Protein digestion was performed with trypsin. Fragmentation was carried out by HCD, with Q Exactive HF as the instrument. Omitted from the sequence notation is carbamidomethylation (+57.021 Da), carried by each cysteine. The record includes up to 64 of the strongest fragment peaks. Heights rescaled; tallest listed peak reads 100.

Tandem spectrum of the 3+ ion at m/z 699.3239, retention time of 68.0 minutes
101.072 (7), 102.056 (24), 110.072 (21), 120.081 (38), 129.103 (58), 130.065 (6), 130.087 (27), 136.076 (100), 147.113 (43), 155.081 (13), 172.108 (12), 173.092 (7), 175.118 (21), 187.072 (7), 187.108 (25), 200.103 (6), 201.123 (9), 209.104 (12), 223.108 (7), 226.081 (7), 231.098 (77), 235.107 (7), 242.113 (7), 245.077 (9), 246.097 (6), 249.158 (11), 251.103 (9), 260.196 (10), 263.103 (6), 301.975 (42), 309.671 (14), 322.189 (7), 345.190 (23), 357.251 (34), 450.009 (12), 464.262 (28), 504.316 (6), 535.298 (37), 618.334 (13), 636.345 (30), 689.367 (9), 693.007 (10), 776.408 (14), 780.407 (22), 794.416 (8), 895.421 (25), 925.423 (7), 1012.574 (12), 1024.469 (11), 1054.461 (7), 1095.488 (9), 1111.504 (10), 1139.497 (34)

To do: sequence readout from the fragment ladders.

The precursor sits at m/z 699.3239 with charge 3+, so the neutral mass is 2094.950 Da.

Reading the y ions from the C-terminus, with water plus a proton (19.018) as the start:
y1 147.113: +128.095 = K
y2 260.196: +113.083 = L/I
y3 357.251: +97.055 = P
y4 504.316: +147.065 = F
y6 780.407: +276.091 = a gap that may be E + M(+15.99) (this step gives no order)
y7 895.421: +115.014 = D
y8 1024.469: +129.048 = E
y9 1139.497: +115.028 = D
How far from the last y ion to MH+? 956.46 = an open gap

b series | from N-terminus | start H+ (1.007):
b2 209.104: +208.097 = a gap that may be A + H (this step gives no order)
b3 322.189: +113.085 = L/I
b5 464.262: +142.073 = possibly A + A
b6 535.298: +71.036 = A
b7 636.345: +101.047 = T
b9 794.416: +158.071 = a gap that may be A + S, or G + T (this step gives no order)

From b 794.416, y 1139.497 and the neutral mass: 163.05 = Y

That gives (208.097 Da)L(142.073 Da)AT(158.071 Da)YDED(276.091 Da)FPLK; these steps do not settle the rest. L stands for leucine or isoleucine, which have the same mass.

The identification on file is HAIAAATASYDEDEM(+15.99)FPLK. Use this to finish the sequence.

208.097 Da is HA, whose residues add up to 208.096.
142.073 Da is AA, whose residues add up to 142.074.
158.071 Da is AS, whose residues add up to 158.069.
276.091 Da is EM(+15.99), whose residues add up to 276.078.
The peptide's calculated mass is 2094.957 Da.

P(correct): 0.99
Peak labels: 136.076 immonium Y, 129.103 y1-H2O, 147.113 y1, 120.081 immonium F, 535.298 b6, 1139.497 y9, 357.251 y3, 636.345 b7, 464.262 b5, 130.087 y1-NH3, 895.421 y7, 102.056 immonium E, 345.190 b8-H2O²⁺, 780.407 y6, 110.072 immonium H, 776.408 b9-H2O, 309.671 b7-H2O²⁺, 155.081 int(AT-H2O), 618.334 b7-H2O, 209.104 b2, 1024.469 y8, 260.196 y2, 251.103 int(SY), 689.367 b8-H2O, 245.077 int(DE), 794.416 b9, 223.108 int(SY-CO), 173.092 int(AT), 322.189 b3, 504.316 y4